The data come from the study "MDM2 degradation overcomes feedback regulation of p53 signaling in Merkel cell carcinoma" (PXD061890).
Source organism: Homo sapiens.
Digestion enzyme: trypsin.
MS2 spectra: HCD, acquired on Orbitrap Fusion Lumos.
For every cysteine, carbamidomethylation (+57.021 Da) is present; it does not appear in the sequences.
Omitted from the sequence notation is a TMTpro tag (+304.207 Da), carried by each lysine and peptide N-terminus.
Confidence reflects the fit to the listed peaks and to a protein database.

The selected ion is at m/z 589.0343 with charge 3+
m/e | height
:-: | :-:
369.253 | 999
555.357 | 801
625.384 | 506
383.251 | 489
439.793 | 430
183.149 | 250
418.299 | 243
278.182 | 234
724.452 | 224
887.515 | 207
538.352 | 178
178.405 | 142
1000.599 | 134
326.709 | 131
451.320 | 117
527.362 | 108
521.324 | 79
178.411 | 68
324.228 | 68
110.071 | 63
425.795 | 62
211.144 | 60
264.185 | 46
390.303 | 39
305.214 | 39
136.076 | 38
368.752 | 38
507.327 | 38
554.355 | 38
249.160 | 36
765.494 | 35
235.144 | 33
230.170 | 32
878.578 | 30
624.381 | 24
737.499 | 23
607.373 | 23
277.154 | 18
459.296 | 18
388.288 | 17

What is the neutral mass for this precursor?
1764.081 Da, found by subtracting 1.00728 from the m/z and multiplying the difference by 3.

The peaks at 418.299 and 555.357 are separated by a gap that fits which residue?
Gap: 137.058 | Match: histidine (H) | Residue mass: 137.059

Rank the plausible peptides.
LHPILYVSSK
Chance of being right: 99%
Lower-ranked matches: -

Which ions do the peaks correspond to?
imm H 110.071, imm Y 136.076, internal PI-CO 183.149, internal PI 211.144, internal LY-CO 249.160, internal LY 277.154, b2²⁺ 278.182, intact tag 305.214, internal PIL 324.228, b3²⁺ 326.709, b4²⁺ 383.251, a1 390.303, b1 418.299, b5²⁺ 439.793, y1 451.320, b6²⁺ 521.324, a2 527.362, y2 538.352, b2 555.357, y3-H2O 607.373, y3 625.384, y4 724.452, a4 737.499, b4 765.494, b5 878.578, y5 887.515, y6 1000.599

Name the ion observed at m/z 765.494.
The annotation at m/z 765.494 is b4, which stands for the first 4 residues (LHPI), charge 1+.

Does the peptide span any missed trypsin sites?
Zero missed sites.

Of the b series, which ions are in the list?
b1, b2, b3, b4, b5 and b6.

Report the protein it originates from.
Protein Spindly (SPDL1, Q96EA4), residues 586 to 595.